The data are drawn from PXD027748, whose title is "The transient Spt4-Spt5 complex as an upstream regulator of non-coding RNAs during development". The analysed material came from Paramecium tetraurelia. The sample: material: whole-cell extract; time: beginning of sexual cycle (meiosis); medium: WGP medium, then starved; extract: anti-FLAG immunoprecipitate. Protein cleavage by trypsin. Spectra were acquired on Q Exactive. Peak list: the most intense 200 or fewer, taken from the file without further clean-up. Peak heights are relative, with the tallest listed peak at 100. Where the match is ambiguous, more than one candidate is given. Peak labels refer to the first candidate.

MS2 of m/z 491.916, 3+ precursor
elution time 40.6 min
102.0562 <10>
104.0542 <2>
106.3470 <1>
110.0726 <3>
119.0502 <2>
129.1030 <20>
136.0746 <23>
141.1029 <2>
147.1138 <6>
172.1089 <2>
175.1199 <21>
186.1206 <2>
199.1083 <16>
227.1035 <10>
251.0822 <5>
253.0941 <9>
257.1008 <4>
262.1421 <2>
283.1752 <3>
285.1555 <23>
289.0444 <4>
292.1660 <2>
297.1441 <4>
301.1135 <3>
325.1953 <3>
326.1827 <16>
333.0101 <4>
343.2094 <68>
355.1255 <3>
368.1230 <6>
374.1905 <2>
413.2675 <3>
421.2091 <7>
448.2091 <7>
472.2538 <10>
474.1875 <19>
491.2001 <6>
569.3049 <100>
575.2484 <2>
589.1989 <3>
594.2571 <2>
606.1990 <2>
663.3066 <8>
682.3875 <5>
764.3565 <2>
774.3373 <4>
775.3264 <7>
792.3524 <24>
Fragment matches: 102.06 is immonium E | 136.07 is immonium Y | 172.11 is y3^2+ | 175.12 is y1 | 199.11 is int PE-CO | 227.10 is int PE | 285.16 is y5^2+ | 292.17 is b2 | 301.11 is int NGE | 326.18 is y3-NH3 | 343.21 is y3 | 421.21 is b3 | 472.25 is y4 | 569.30 is y5 | 663.31 is b6 | 682.39 is y6 | 764.36 is a7 | 774.34 is b7-H2O | 775.33 is b7-NH3 | 792.35 is b7
Peptide candidates: {"KYEANGELPEPAR": 0.99}
PTMs: none | Formula: C64H100N18O22 | Calculated monoisotopic mass: 1472.7260 Da | Bonds covered: 8 of 12 | Protein match: Adenosylhomocysteinase (GSPATT00004317001, A0BCF6) | Location: 149-161 | Protein's organism: Paramecium tetraurelia